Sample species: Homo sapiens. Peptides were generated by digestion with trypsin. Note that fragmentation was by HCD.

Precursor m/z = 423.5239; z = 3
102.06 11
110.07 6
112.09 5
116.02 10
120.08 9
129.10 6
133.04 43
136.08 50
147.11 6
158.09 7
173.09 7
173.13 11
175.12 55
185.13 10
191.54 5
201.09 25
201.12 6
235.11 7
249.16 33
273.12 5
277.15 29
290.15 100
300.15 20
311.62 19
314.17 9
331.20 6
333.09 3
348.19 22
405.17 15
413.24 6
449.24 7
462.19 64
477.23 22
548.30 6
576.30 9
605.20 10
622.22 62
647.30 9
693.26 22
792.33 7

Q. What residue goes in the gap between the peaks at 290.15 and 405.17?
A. The two peaks differ by 115.02; this matches aspartate (D), residue mass 115.03.

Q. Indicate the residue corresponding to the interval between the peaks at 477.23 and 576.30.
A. They sit 99.07 apart, and that matches valine (V) (residue mass 99.07).

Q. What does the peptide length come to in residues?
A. 11 amino acid residues.

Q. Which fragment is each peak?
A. 175.12 -> y1 +R, 290.15 -> y2 +D, 405.17 -> y3 +D, 462.19 -> y4 +G, 622.22 -> y5 +C(+57.02), 311.62 -> y5++, 693.26 -> y6 +A, 792.33 -> y7 +V, 277.15 -> b2 +YL, 348.19 -> b3 +A, 477.23 -> b4 +E, 576.30 -> b5 +V, 158.09 -> y1-NH3, 273.12 -> y2-NH3, 605.20 -> y5-NH3, 249.16 -> a2, 449.24 -> a4, 548.30 -> a5, 173.09 -> internal AE-CO, 185.13 -> internal LA, 201.09 -> internal AE, 300.15 -> internal AEV, 333.09 -> internal C(+57.02)GD, 413.24 -> internal LAEV, 102.06 -> Imm-E, 112.09 -> Imm-R-NH3, 133.04 -> Imm-C(cam), 136.08 -> Imm-Y

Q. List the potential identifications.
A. YLAEVAC(+57.02)GDDR (secure, 99%)

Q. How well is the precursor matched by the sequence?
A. Computed m/z 423.5240, giving -0.3 ppm error.

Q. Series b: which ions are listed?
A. b2, b3, b4 and b5.

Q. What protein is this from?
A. 14-3-3 protein theta (YWHAQ, P27348), residues 128 to 138.